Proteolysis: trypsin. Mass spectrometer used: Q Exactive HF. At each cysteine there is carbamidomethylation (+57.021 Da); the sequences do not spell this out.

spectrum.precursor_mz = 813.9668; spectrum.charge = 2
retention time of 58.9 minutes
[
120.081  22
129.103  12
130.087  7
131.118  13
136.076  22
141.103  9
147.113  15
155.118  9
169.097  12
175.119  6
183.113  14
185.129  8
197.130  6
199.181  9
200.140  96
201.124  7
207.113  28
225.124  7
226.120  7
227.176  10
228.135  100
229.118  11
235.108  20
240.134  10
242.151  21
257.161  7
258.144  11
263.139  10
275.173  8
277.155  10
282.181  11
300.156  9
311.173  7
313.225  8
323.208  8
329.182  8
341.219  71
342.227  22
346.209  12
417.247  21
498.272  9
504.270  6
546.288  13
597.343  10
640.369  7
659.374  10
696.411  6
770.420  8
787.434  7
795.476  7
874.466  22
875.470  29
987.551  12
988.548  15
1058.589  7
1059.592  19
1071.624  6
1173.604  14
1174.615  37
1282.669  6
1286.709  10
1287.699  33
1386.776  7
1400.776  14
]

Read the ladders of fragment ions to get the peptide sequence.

The precursor sits at m/z 813.9668 with charge 2+, so the neutral mass is 1625.919 Da.

Start at 19.018 (water plus a proton) and follow the y series from the C-terminus:
y1 147.113: +128.095 = K
y2 275.173: +128.060 = Q
y3 346.209: +71.036 = A
y4 417.247: +71.038 = A
y5 546.288: +129.041 = E
y6 659.374: +113.086 = L/I
y7 787.434: +128.060 = Q
y8 874.466: +87.032 = S
y9 987.551: +113.085 = L/I
y10 1058.589: +71.038 = A
y11 1173.604: +115.015 = D
What remains between the final y ion and the whole peptide (MH+)? 453.32 = a gap that this step does not resolve

b ions: N-terminus first, starting mass one proton (1.007):
b2 228.135: +227.128 = perhaps A + R, or L/I + N, or Q + V (order unknown)
b3 341.219: +113.084 = L/I
b? 640.369: +299.150 = perhaps L/I + W (order unknown)

Joining the ladders at b 341.219 and y 1173.604: 113.11 = L/I

These singly charged ions give only part of the sequence: [227.128]LLDALSQLEAAQK. I and L are not distinguished.

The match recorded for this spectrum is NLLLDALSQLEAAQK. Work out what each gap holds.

227.128: NL, 227.127 by calculation
Calculated mass 1625.899 Da; observed 1625.919 Da.

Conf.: firm, 99%
Peak assignments: 147.113 y1, 275.173 y2, 346.209 y3, 417.247 y4, 546.288 y5, 659.374 y6, 787.434 y7, 874.466 y8, 987.551 y9, 1058.589 y10, 1173.604 y11, 1286.709 y12, 228.135 b2, 341.219 b3, 640.369 b6, 129.103 y1-H2O, 130.087 y1-NH3, 257.161 y2-H2O, 258.144 y2-NH3, 329.182 y3-NH3, 323.208 b3-H2O, 200.140 a2, 313.225 a3, 183.113 int. LS-H2O, 185.129 int. AL, 199.181 int. LL-CO, 201.124 int. LS, 227.176 int. LL, 229.118 int. LD, 242.151 int. QL, 300.156 int. LDA, 988.548 y9 isotope